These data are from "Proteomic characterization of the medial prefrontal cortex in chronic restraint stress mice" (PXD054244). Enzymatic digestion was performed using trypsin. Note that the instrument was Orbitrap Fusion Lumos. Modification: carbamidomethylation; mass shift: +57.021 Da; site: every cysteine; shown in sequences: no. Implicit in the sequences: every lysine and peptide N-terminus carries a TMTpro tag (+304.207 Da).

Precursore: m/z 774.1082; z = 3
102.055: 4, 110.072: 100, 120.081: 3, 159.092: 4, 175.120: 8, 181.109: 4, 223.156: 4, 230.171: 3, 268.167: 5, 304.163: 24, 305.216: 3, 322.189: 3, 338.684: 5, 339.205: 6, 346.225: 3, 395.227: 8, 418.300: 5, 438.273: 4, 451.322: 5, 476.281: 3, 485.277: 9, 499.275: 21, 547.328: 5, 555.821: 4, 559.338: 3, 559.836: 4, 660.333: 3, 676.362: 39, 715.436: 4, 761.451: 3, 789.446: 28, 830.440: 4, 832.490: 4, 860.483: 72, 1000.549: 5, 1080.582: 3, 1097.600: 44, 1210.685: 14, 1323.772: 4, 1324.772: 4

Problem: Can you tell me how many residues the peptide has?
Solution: Number of residues: 20.

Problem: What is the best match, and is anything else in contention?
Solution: GNAELAHILPGLAVLGADER
Chance of being right: 0.99
Lower-ranked matches: none

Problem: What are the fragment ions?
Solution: 102.06 (imm E), 110.07 (imm H), 175.12 (y1), 268.17 (LPG internal), 304.16 (y2), 305.22 (intact tag), 322.19 (LAH internal), 339.21 (PGLA internal), 438.27 (PGLAV internal), 476.28 (b2), 499.28 (b7^2), 555.82 (b8^2), 660.33 (y6), 676.36 (b4), 761.45 (a5), 789.45 (b5), 830.44 (y8), 832.49 (a6), 860.48 (b6), 1000.55 (y10), 1080.58 (y11-NH3), 1097.60 (y11), 1210.69 (y12), 1323.77 (y13), 1324.77 (y13 M+1)

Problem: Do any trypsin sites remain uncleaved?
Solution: Zero.